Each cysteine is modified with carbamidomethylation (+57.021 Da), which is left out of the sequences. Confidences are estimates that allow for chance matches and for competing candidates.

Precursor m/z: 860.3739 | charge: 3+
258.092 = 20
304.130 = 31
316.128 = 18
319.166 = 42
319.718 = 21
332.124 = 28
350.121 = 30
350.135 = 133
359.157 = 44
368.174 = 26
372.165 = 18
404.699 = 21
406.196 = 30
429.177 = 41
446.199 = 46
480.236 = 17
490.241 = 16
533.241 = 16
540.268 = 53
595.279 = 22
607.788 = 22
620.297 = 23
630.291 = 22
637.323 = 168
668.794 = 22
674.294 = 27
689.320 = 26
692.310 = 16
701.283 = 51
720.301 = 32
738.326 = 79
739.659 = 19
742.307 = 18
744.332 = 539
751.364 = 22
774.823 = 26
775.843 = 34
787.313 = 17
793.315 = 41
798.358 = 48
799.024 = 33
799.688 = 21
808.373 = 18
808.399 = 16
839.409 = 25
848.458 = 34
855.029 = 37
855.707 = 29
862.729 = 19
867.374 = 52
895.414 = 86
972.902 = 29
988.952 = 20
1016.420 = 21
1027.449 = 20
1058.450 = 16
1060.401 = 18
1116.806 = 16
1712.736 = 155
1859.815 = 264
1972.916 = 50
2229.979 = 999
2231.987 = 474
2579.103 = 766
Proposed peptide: EGYPCIFYGDYYGVSGNPPMHR - 50%; alternatively EGYPCLFYGDYYGVSGNPPMHR - 50%
Explained peaks, taking the likeliest candidate:
2229.979 → y19
2579.103 → p
1859.815 → y16
637.323 → y5
1712.736 → y15
350.135 → b3
895.414 → y8
738.326 → y13-NH3^2+
540.268 → y4
867.374 → b7
1972.916 → y17
798.358 → y20^3+
319.166 → y5^2+
429.177 → b4-H2O
720.301 → b6
332.124 → b3-H2O
689.320 → y12^2+
620.297 → y5-NH3
751.364 → y6
607.788 → y11^2+
404.699 → y7^2+
258.092 → int. PC
692.310 → a6
808.399 → y7
1058.450 → y18-NH3^2+

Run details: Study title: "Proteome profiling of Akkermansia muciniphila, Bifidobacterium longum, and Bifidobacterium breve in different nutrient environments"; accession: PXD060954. Source organism: Akkermansia muciniphila ATCC BAA-835. Conditions of this sample: strain: ATCC BAA-835; treatment: monoculture; medium: BHI base medium; material: cell pellet; time: 24 h. Digestion was done with trypsin. The mass spectrometer used for acquisition was timsTOF Pro.